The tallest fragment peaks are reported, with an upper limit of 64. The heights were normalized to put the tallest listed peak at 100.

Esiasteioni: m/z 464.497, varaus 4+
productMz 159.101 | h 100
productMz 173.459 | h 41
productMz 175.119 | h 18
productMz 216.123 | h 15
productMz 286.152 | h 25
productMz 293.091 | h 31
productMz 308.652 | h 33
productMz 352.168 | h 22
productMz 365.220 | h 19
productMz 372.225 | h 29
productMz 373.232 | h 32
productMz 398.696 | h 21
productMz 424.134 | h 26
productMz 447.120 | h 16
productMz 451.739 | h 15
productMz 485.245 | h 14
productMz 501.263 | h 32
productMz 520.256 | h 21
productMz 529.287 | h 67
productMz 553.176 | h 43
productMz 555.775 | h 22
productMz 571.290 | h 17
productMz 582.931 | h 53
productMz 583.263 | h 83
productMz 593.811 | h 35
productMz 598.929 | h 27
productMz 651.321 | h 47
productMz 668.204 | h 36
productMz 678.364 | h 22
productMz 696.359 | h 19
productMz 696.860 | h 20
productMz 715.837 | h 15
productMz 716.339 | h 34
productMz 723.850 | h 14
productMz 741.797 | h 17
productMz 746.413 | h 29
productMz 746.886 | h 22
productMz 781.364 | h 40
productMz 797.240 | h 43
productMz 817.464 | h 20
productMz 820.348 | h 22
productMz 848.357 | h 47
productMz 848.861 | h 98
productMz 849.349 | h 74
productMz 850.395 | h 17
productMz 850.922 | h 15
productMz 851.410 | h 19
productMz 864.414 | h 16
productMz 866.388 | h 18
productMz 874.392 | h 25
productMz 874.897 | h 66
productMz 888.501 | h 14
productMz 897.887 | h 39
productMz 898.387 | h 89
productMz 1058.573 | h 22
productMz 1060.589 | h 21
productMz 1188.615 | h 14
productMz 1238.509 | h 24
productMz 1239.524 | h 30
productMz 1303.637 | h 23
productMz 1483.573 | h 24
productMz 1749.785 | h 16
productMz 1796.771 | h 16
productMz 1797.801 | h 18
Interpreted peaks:
175.119 y1 +R
159.101 z1 +R
398.696 z8++
520.256 z11++ +AAT
555.775 z12++ +A
365.220 c3 +FTV
817.464 c8
888.501 c9 +A
1060.589 c11 +AT
678.364 c14++ +ASH
What it could be: {"FTVRPAGAAATASHSPASR": "90%"}
Mods: none
Calculated monoisotopic mass: 1853.9496 Da
Protein: Isoform 2 of Pleckstrin homology domain-containing family A member 1 (Plekha1, Q8BUL6-2)
Location: 263-281
Precursor neutral mass: 1853.959 Da
Stretches of unproven order: F1-V3, R4-G7, A10-T11, A12-H14, S15-S18

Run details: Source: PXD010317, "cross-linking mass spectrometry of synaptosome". The sample comes from Mus musculus. Recorded for this sample: run type: fraction series; strain: C57BL/6; material: cerebellum; extract: synaptosome fraction; treatment: DSSO cross-linking; fraction: SCX fraction 19. Cleavage enzyme: trypsin. Instrument: LTQ Orbitrap Elite, ETD.